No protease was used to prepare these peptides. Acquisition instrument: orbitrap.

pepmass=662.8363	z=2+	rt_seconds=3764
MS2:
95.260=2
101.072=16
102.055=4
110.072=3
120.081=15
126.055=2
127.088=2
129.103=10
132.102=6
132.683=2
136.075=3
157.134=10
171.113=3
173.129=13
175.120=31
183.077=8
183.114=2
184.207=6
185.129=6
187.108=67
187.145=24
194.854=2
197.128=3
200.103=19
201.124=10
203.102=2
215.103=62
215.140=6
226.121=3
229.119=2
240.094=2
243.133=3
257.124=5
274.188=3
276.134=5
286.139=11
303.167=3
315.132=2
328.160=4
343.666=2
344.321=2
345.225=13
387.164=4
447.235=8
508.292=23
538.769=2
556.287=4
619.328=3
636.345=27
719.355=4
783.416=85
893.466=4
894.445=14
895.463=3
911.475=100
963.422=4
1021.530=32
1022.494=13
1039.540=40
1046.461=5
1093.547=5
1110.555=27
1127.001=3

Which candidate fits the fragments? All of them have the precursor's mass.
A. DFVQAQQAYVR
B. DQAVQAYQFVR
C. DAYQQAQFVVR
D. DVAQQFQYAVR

D
Series b and y, matched ions: 4 for A, 5 for B, 2 for C and 11 for D.

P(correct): 0.99
Fragment ions:
| m/z | ion |
|---|---|
| 101.072 | Imm-Q |
| 120.081 | Imm-F |
| 136.075 | Imm-Y |
| 171.113 | internal VA |
| 175.120 | y1 |
| 187.108 | a2 |
| 200.103 | internal AQ |
| 215.103 | b2 |
| 257.124 | internal QQ |
| 274.188 | y2 |
| 276.134 | internal QF |
| 286.139 | b3 |
| 328.160 | internal AQQ |
| 345.225 | y3 |
| 508.292 | y4 |
| 619.328 | y5-NH3 |
| 636.345 | y5 |
| 783.416 | y6 |
| 894.445 | y7-NH3 |
| 911.475 | y7 |
| 963.422 | b8-NH3 |
| 1022.494 | y8-NH3 |
| 1039.540 | y8 |
| 1093.547 | y9-NH3 |
| 1110.555 | y9 |